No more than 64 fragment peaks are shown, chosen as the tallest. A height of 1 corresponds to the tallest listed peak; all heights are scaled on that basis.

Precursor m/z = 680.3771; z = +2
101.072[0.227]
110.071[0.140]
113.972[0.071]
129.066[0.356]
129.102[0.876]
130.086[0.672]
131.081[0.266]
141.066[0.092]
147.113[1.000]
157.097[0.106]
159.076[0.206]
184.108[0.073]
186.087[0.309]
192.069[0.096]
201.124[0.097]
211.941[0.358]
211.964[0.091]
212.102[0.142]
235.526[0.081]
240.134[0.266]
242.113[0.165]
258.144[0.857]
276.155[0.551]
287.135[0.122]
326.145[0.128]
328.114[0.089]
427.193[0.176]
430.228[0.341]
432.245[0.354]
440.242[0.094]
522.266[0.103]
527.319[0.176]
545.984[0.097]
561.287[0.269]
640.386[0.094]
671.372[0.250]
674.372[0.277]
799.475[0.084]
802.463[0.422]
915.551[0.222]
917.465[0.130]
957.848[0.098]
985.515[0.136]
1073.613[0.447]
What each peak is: y1 +K 147.113, y2 +E 276.155, y4 +GV 432.245, y5 +E 561.287, y6 +I 674.372, y7 +K 802.463, y8 +I 915.551, y10 +GT 1073.613, b2 +GA 129.066, b3 +G 186.087, b4 +T 287.135, b9 799.475, y1-18 129.102, y1-17 130.086, y2-18 258.144, b5-18 326.145, b6-18 427.193, a2 101.072, parent-18(2+) 671.372, internal GT-28 131.081, internal GT-18 141.066, internal GV 157.097, internal GT 159.076
Candidate peptides:
  GAGTGTIKIEGVEK (99%)
PTMs: none | Mass error: -0.7 ppm | Backbone bonds with an ion: 10 of 13 | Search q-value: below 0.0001 | Organism: Bacillus subtilis | Precursor neutral mass: 1358.740 Da | Residues the ladder does not order: G1-A2, G5-T6, G11-V12

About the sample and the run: In terms of species, the sample is from Bacillus subtilis subsp. subtilis str. 168. Sample details: strain: 168. Protease for the digest: trypsin. Which instrument? Q Exactive.